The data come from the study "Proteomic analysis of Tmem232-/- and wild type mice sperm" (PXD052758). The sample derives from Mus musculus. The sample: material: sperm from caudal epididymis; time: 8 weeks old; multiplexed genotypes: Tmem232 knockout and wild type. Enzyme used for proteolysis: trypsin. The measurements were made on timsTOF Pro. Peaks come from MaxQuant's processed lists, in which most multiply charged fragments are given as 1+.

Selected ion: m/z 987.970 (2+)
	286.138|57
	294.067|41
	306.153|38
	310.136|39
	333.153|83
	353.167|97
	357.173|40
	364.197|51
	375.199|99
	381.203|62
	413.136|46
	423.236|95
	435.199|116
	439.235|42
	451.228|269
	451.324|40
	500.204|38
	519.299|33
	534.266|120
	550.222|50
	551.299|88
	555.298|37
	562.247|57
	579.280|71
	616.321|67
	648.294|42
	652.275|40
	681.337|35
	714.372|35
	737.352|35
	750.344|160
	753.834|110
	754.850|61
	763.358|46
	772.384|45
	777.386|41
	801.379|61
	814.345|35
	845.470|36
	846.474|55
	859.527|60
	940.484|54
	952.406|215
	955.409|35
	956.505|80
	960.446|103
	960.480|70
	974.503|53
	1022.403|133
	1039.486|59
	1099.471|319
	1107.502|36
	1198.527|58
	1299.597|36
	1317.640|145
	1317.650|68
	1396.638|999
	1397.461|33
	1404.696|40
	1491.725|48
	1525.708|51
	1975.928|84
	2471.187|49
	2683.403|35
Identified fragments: 306.153 [y2 +MR]; 435.199 [y3 +E]; 550.222 [y4 +D]; 750.344 [y6 +VT]; 952.406 [y8 +SN[Deamidated]]; 1099.471 [y9 +F]; 1198.527 [y10 +V]; 1299.597 [y11 +T]; 1396.638 [y12 +P]; 451.228 [b4]; 579.280 [b5 +Q]; 777.386 [b7 +PT]; 753.834 [y13-18(2+)]; 423.236 [a4]; 375.199 [int. FVQ]
Candidate peptides: {"GFFVQPTVFSN[Deamidated]VTDEMR": "high, 98%"}
Chemical formula: C89H131N21O28S
Intensity explained: 49%
Cleavages seen: 10 of 16
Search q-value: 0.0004
Order not fixed by the main ion series: G1-V4, S10-N11, V12-T13, M16-R17